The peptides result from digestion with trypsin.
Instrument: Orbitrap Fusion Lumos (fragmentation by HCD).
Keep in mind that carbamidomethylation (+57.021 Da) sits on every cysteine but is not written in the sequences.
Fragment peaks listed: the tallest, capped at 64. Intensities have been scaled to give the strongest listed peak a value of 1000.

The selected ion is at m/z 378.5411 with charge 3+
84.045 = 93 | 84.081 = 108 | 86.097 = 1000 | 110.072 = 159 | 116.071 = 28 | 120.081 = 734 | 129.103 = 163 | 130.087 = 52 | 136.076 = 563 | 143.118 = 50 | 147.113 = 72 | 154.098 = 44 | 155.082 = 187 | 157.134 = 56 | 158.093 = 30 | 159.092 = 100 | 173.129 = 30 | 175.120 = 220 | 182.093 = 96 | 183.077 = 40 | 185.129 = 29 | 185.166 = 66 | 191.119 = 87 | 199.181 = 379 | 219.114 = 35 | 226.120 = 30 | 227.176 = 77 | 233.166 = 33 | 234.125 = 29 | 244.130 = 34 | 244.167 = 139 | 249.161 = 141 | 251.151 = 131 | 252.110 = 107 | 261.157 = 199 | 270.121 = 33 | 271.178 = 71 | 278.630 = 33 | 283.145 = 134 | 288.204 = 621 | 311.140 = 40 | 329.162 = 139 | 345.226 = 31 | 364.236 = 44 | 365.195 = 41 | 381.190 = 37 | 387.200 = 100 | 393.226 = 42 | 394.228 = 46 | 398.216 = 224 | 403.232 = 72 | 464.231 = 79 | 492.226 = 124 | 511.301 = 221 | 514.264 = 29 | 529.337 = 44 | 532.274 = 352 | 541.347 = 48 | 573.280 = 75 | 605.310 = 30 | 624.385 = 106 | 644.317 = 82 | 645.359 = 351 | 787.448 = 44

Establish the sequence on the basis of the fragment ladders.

Precursor: m/z 378.5411; charge: 3+; neutral mass: 1132.601 Da.

y ladder, read from the C-terminal end, beginning with water plus a proton (19.018):
y1 147.113: +128.095 = K
y2 261.157: +114.044 = N
y3 398.216: +137.059 = H
y4 511.301: +113.085 = L/I
y5 624.385: +113.084 = L/I
y6 787.448: +163.063 = Y
Intact peptide (MH+) less the final y ion: 346.16 = a gap, not read here

Putting the steps together: <gap 346.16>YLLHNK. This is not a full sequence. Mass does not tell L from I, so L stands for either.

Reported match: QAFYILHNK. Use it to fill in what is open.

346.16: QAF, 346.164 by calculation
Whole peptide: calculated 1132.603 Da, measured 1132.601.

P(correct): 99%
Fragment matches:
- immonium Q-NH3, 84.045
- immonium K-NH3, 84.081
- immonium L/I, 86.097
- immonium H, 110.072
- immonium F, 120.081
- y1-H2O, 129.103
- y1-NH3, 130.087
- immonium Y, 136.076
- y1, 147.113
- b2-H2O, 182.093
- b2-NH3, 183.077
- int. AF-CO, 191.119
- int. IL-CO, 199.181
- int. AF, 219.114
- int. IL, 227.176
- y2-NH3, 244.130
- int. LH, 251.151
- int. HN, 252.110
- y2, 261.157
- int. FY-CO, 283.145
- int. FY, 311.140
- b3-H2O, 329.162
- int. ILH, 364.236
- int. LHN, 365.195
- y3-NH3, 381.190
- y6++, 394.228
- y3, 398.216
- b4-H2O, 492.226
- y4, 511.301
- b5-H2O, 605.310
- y5, 624.385
- y6, 787.448